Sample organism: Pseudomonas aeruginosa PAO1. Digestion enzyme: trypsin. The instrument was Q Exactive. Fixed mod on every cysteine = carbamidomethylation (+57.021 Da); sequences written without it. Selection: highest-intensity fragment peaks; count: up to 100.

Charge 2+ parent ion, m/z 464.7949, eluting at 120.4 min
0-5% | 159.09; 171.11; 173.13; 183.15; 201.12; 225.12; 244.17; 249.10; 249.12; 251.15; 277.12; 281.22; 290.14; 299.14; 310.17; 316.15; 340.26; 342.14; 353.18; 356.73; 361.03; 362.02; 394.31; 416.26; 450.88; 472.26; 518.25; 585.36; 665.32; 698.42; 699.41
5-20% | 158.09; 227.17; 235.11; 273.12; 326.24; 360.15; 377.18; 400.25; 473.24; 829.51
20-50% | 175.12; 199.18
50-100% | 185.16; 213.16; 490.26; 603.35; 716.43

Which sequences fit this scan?
1) VLLILSDR [high]

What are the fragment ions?
158.09,y_1-NH3
173.13,internal LS-CO
175.12,y_1
185.16,a_2
199.18,internal LL-CO
201.12,internal LS
213.16,b_2
227.17,internal LL
273.12,y_2-NH3
290.14,y_2
316.15,internal LSD
326.24,b_3
340.26,internal LLI
360.15,y_3-NH3
377.18,y_3
473.24,y_4-NH3
490.26,y_4
603.35,y_5
698.42,y_6-H2O
716.43,y_6
829.51,y_7

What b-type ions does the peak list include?
b2 and b3.